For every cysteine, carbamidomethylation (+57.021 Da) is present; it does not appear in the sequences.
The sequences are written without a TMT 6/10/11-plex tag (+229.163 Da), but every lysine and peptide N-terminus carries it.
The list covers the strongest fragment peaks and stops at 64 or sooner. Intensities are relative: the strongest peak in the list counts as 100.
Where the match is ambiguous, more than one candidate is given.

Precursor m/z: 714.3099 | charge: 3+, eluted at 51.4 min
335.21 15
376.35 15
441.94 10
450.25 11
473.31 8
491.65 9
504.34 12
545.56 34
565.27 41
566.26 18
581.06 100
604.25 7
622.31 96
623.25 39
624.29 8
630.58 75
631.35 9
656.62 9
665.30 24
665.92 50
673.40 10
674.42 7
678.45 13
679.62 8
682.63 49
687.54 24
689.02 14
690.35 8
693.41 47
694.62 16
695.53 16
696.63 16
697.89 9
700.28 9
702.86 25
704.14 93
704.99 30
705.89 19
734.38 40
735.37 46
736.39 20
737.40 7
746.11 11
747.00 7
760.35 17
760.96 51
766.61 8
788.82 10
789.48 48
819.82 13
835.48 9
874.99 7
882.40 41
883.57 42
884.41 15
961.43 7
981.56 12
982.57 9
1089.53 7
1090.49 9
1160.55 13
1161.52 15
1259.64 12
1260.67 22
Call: GTGCEPEEAVM(ox)IGDDCR
Certainty: very strong
Mods: oxidation on M11
Molecular formula: C81[13C]4H138N23[15N]O34S3
Calculated mass: 2139.9074 Da
From protein: Haloacid dehalogenase-like hydrolase domain-containing protein 2 (HDHD2, Q9H0R4)
Precursor neutral mass: 2139.908 Da
Order not fixed by the main ion series: G1-E5, P6-E8, C16-R17
Peak labels: y2 = 335.21 | y3 = 450.25 | y4 = 565.27 | y5 = 622.31 | y6 = 735.37 | y7 = 882.40 | y7++ = 441.94 | y8 = 981.56 | y8++ = 491.65 | b5 = 734.38 | b8 = 1089.53 | b8++ = 545.56 | b9 = 1160.55 | b9++ = 581.06 | b10 = 1259.64 | b10++ = 630.58 | b13++ = 788.82 | y5-H2O = 604.25 | b11++ or y12++ = 704.14 | y4 M+1 = 566.26 | y5 M+1 = 623.25 | y6 M+1 = 736.39 | y8 M+1 = 982.57

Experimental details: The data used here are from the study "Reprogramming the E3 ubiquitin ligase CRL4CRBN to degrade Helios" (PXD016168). Taxonomy: Homo sapiens. Recorded for this sample: run type: fraction series; strain: Jurkat; material: cells; health: T-cell acute lymphoblastic leukemia cell line; time: 4 hours; tmt channels: vehicle (DMSO) x3, ALV1 1 µM, ALV2 1 µM; fraction: 13. The enzyme used for digestion was trypsin. Fragmentation by CID; spectra measured on Orbitrap Fusion Lumos. Expect fragment mass errors of up to 0.5 m/z.